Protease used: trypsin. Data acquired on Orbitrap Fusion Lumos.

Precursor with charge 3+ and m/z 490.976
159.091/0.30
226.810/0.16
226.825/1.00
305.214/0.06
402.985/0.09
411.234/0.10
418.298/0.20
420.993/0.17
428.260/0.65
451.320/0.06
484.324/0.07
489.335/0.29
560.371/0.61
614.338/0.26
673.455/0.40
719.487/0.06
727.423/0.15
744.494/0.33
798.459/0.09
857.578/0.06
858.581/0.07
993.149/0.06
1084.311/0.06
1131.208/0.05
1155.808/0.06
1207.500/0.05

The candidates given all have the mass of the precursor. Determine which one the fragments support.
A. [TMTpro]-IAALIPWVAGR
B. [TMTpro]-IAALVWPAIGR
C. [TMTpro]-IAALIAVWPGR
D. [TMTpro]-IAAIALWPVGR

[TMTpro]-IAAIALWPVGR, candidate D. How many b and y ions match? 5 for A, 5 for B, 7 for C and 10 for D.

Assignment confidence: confident
Interpreted peaks:
y4	428.260
b3	560.371
b4	673.455
b5	744.494
W immonium	159.091
b2	489.335
y5	614.338
b1	418.298
y6	727.423
y4-NH3	411.234
y7	798.459
whole tag	305.214
b6	857.578